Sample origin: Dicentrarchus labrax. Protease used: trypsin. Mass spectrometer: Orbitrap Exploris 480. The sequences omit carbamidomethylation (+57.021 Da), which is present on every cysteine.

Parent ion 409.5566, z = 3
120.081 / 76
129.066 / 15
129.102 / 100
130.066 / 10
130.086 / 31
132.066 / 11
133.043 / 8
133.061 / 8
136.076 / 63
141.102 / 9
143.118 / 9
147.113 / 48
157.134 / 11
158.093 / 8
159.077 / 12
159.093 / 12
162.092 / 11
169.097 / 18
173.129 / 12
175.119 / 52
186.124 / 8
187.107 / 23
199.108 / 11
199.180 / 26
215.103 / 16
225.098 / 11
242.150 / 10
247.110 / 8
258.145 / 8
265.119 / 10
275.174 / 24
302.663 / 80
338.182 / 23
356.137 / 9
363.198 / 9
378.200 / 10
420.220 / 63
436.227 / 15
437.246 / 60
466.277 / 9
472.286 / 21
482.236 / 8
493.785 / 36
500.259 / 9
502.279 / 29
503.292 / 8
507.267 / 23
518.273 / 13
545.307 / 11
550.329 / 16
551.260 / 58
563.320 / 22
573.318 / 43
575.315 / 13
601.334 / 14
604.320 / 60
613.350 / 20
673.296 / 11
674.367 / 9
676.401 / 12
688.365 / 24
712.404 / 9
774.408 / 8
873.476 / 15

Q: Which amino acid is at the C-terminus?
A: Arginine [R].

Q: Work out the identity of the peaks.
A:
136.076	imm. Y
158.093	y1-NH3
169.097	b2-NH3
175.119	y1
186.124	b2
363.198	y3
378.200	internal TYL
420.220	y4
545.307	b5-H2O
551.260	y5
563.320	b5
676.401	b6

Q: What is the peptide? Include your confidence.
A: GKTYLIMGTSR - secure, 99%

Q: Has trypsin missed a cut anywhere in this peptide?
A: Number missed: 1, directly after K2.

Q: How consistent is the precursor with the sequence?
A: Calculated m/z 409.5569 implies an error of -0.8 ppm.